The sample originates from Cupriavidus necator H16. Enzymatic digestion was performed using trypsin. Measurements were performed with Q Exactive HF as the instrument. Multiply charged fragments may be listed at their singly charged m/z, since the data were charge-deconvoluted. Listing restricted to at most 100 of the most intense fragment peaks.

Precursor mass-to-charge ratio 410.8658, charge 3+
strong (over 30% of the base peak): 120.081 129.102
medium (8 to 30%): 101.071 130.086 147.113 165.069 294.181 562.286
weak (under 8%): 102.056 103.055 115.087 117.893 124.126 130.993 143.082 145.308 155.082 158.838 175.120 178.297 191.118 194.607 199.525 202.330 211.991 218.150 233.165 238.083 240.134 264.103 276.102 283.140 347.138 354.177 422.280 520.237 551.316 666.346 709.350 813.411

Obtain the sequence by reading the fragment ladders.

With a charge of 3+, the precursor at m/z 410.8658 amounts to 1229.576 Da as a neutral molecule.

Here is the y series, read from the C-terminus and starting from water plus a proton (19.018):
y1 147.113: +128.095 = K
y2 294.181: +147.068 = F
y3 422.280: +128.099 = K
y4 551.316: +129.036 = E
y5 666.346: +115.030 = D
y6 813.411: +147.065 = F
What is left from the last y ion to MH+: 417.17 = a gap of unknown composition

The b series goes from the N-terminus, and its starting value is a proton (1.007):
b2 276.102: +275.095 = a gap that may be M(+15.99) + Q (this step gives no order)
b3 347.138: +71.036 = A

Given the precursor mass, the b ion at 347.138 and the y ion at 813.411 break bonds that are 71.04 apart: A

Combined: <gap 275.095>AAFDEKFK. These steps give only the mass of each gap.

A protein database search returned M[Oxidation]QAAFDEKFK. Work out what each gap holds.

275.095: M[Oxidation]Q, 275.094 by calculation
Whole peptide: calculated 1229.575 Da, measured 1229.576.

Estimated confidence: very strong
What each peak is: 120.081 [imm F] | 129.102 [y1-H2O] | 147.113 [y1] | 130.086 [y1-NH3] | 294.181 [y2] | 101.071 [imm Q] | 666.346 [y5] | 115.087 [int AA-CO] | 347.138 [b3] | 551.316 [y4] | 276.102 [b2] | 102.056 [imm E] | 283.140 [b3-CH4SO] | 354.177 [b4-CH4SO] | 143.082 [int AA] | 813.411 [y6] | 422.280 [y3] | 520.237 [int FDEK]